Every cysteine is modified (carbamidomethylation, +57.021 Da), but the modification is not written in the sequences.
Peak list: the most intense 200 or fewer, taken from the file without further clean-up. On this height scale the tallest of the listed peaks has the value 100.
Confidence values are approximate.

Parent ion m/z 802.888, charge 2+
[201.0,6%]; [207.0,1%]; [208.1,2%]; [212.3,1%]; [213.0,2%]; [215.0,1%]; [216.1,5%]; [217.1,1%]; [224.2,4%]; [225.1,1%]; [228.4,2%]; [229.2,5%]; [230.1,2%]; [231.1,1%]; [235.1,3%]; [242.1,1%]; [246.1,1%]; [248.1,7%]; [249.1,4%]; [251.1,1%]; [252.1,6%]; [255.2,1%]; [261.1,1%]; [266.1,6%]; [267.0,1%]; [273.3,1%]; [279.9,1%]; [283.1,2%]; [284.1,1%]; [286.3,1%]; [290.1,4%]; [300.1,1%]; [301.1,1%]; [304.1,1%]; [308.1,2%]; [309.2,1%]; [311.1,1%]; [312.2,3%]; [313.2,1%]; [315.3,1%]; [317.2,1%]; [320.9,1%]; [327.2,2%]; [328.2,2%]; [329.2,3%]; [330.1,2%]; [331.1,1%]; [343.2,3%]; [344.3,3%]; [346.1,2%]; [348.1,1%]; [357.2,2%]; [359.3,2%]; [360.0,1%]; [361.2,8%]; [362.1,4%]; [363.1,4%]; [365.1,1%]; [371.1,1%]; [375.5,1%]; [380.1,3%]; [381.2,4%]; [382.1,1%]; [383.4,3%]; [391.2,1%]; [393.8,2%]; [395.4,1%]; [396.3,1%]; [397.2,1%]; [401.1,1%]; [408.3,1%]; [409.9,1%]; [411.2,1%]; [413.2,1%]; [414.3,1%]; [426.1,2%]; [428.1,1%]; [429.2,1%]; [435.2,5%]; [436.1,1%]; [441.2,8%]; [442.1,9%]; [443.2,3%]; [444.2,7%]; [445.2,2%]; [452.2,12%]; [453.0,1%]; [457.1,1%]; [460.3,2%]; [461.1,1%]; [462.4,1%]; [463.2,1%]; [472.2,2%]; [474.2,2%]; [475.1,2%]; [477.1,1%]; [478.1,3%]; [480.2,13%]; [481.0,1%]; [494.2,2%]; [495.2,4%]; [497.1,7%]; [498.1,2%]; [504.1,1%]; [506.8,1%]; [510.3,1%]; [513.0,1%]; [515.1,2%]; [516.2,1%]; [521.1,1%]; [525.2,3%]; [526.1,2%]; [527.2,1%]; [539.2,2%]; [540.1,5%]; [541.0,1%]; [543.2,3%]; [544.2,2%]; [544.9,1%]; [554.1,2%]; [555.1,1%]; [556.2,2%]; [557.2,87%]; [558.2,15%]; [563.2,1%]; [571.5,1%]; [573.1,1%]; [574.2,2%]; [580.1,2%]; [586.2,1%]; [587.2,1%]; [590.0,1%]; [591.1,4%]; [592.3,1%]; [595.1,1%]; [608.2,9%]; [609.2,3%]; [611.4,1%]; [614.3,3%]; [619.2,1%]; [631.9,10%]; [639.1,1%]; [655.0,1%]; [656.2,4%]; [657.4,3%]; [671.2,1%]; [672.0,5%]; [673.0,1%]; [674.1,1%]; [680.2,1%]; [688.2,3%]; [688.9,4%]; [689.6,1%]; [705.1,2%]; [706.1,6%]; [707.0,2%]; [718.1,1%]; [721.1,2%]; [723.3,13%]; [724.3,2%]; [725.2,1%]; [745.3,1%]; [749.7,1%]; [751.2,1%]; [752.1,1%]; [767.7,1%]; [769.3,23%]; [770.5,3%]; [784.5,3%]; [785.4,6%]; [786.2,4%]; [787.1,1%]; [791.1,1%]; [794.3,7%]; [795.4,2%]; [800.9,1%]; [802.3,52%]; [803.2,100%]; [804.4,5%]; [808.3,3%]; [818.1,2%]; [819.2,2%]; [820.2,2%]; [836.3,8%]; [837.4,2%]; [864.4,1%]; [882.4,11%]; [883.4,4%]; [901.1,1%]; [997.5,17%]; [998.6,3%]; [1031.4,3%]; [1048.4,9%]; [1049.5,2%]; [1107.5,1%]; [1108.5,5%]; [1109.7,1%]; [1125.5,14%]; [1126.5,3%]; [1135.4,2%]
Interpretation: DLNHQDLPDPVADR, near certain
Modified residues: none
Chemical formula: C67H105N21O25
Theoretical neutral mass: 1603.7590 Da
Share of listed intensity explained: 39%
Bond coverage: 9 of 13
From protein: Serine acetyltransferase (cysE, Q06750)
Protein positions: 179-192
Organism: Bacillus subtilis
Marked peaks: a2 (201.0); b2 (229.2); y2 (290.1); y3 (361.2); y4-18 or y8^2 (442.1); a4 (452.2); b4 (480.2); b4 isotope (481.0); y5 (557.2); y5 isotope (558.2); b5 (608.2); b5 isotope (609.2); y11^2 (631.9); b6 (723.3); b6 isotope (724.3); y7 (769.3); y7 isotope (770.5); a7 (808.3); b7 (836.3); b7 isotope (837.4); y8 (882.4); y8 isotope (883.4); y9 (997.5); y9 isotope (998.6); b9-17 (1031.4); b9 (1048.4); b9 isotope (1049.5); y10-17 (1108.5); y10 (1125.5); y10 isotope (1126.5)

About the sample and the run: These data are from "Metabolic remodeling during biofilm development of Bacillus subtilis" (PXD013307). The biological source of the sample is Bacillus subtilis subsp. subtilis NCIB 3610 = ATCC 6051 = DSM 10. Sample conditions: strain: NCIB 3610; material: pellicle biofilm cells; time: 32 h. Proteins were subjected to digestion with trypsin. Tandem mass spectra were obtained by HCD. MS2 resolution: low (0.5 m/z tolerance).